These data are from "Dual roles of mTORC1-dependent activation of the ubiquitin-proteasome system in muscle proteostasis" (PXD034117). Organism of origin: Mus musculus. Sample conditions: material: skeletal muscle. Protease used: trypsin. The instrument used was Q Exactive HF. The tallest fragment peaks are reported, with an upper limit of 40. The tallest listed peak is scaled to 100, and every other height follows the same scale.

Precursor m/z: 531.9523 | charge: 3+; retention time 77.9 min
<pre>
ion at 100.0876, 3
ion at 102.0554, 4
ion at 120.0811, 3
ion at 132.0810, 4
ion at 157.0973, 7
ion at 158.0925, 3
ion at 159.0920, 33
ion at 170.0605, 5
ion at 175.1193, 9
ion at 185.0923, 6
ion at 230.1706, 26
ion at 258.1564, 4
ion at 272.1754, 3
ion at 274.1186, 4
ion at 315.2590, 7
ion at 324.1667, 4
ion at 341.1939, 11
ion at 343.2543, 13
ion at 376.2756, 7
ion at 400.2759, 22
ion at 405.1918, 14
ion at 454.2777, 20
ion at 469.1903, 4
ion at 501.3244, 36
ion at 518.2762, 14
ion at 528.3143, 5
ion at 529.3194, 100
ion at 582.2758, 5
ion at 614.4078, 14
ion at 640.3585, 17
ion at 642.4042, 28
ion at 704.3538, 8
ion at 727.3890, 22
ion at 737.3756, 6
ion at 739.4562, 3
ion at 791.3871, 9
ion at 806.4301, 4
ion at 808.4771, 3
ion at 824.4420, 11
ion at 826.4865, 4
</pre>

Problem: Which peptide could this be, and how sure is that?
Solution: {"[+229.1629]-LGELPSWIM[+15.9949]M[+15.9949]R": 0.99}

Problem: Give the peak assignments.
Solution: 102.0554 (immonium E), 157.0973 (int PS-CO), 158.0925 (y1-NH3), 159.0920 (immonium W), 175.1193 (y1), 185.0923 (int PS), 230.1706 (intact tag), 258.1564 (y2-CH4SO), 274.1186 (int SW), 315.2590 (a1), 343.2543 (b1), 400.2759 (b2), 405.1918 (y3-CH4SO), 469.1903 (y3), 501.3244 (a3), 518.2762 (y4-CH4SO), 529.3194 (b3), 582.2758 (y4), 614.4078 (a4), 642.4042 (b4), 704.3538 (y5-CH4SO), 739.4562 (b5), 791.3871 (y6-CH4SO), 808.4771 (b6-H2O), 826.4865 (b6)

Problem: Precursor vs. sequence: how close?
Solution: theoretical_mz=531.9492; error=+5.8 ppm.